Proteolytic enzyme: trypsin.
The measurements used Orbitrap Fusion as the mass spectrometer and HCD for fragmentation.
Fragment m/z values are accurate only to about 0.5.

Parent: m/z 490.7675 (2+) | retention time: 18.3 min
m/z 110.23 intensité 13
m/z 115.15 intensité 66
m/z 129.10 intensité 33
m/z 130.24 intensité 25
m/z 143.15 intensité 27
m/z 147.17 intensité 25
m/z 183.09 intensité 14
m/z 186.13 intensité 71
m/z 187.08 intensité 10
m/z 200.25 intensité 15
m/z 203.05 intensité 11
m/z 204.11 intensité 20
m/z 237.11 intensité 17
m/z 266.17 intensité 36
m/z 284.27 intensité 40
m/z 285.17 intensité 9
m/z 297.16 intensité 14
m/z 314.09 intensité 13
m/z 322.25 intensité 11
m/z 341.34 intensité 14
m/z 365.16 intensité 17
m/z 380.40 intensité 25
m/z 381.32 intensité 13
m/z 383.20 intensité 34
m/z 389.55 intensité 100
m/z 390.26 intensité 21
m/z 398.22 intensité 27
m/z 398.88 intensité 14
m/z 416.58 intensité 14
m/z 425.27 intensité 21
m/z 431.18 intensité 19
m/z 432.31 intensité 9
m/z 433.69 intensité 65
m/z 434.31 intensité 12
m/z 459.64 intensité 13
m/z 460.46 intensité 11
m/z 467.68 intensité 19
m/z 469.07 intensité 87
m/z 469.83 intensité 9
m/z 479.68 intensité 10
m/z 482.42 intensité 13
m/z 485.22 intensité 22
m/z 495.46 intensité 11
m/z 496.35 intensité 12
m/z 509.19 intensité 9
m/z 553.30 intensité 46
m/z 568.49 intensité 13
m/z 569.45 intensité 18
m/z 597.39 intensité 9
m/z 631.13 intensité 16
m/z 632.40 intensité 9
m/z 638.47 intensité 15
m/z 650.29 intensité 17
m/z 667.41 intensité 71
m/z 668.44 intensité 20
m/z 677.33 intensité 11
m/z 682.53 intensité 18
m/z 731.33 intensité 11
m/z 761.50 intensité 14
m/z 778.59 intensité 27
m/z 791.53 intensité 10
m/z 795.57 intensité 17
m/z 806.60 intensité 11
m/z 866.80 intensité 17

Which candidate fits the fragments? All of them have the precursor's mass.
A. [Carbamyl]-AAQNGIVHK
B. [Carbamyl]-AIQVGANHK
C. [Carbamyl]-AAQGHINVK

Choose A, [Carbamyl]-AAQNGIVHK. Matched b and y ion counts: 14 for A, 7 for B and 10 for C.

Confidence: strong, 90%
Assignments: 110.23 (H immonium) | 115.15 (b(1)) | 129.10 (y(1)-H2O) | 147.17 (y(1)) | 186.13 (b(2)) | 266.17 (y(2)-H2O) | 284.27 (y(2)) | 297.16 (b(3)-NH3) | 314.09 (b(3)) | 383.20 (y(3)) | 398.22 (y(7)²⁺) | 433.69 (y(8)²⁺) | 485.22 (b(5)) | 496.35 (y(4)) | 553.30 (y(5)) | 667.41 (y(6)) | 668.44 (y(6) M+1) | 795.57 (y(7))